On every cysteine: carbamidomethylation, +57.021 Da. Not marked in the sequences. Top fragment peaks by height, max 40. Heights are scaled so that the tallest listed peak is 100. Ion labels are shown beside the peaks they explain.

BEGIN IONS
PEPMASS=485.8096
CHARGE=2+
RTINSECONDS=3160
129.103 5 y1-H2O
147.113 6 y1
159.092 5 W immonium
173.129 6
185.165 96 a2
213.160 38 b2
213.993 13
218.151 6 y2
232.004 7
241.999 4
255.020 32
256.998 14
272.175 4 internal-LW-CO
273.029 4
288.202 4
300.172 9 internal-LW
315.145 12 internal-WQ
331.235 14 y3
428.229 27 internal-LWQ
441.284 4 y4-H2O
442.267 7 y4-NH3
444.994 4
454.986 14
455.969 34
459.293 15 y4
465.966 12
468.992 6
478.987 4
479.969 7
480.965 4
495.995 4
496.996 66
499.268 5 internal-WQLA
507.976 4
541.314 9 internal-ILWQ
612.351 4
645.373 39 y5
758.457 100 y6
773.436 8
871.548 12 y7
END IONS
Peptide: VILWQLAK
Certainty: confident, 99%
Modifications: none
Molecular formula: C48H79N11O10
Calculated mass: 969.6011 Da
Mass error: +3.6 ppm
Cleavages seen: 7 of 7
Protein: Cohesin subunit SA-2 (STAG2, Q8N3U4)
Organism: Homo sapiens
Measured neutral mass: 969.605 Da
Order taken from the database: none

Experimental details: The biological material was derived from Homo sapiens. The fragments were produced by HCD.